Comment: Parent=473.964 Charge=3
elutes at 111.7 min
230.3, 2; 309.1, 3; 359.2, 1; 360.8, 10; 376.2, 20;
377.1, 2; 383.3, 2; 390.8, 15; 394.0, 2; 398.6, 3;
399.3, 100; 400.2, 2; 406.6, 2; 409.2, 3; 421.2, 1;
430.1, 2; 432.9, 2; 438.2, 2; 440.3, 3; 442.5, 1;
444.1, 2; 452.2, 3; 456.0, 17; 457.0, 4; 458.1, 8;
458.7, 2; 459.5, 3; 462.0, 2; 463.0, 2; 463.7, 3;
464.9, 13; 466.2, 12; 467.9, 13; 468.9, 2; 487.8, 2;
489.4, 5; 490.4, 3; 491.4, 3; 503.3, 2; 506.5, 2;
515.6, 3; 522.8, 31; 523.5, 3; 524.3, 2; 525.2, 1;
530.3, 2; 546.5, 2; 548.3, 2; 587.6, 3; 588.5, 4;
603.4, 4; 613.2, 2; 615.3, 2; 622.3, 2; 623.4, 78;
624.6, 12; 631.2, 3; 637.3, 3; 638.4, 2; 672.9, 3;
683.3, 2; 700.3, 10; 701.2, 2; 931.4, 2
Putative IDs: {"(+229.16)-FFVPPNIK(+229.16)": "99%"}
Mods: a TMT 6/10/11-plex tag on the N-terminus and a TMT 6/10/11-plex tag on K8
Matched intensity: 64%
Cleavages seen: 6 of 7
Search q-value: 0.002
Neutral mass: 1418.870 Da
Peak labels:
360.8 b4^2
376.2 y1
399.3 y5^2
409.2 b5^2
466.2 b6^2
467.9 precursor-H2O^3
489.4 y2
522.8 b7^2 or y7^2
524.3 b2
603.4 y3
623.4 b3
700.3 y4
701.2 y4 13C
931.4 b6

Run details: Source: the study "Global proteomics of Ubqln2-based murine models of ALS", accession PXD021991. The study's record names Homo sapiens and Mus musculus. The sample: material: hippocampus; tmt channels: Ubqln2 knockout and wild type littermates mixed; method: TMT10-plex SPS-MS3, Orbitrap Fusion; fraction: 2. The protease used was trypsin. Fragmentation was done with CID. The fragment scans are low resolution (about ±0.5 m/z).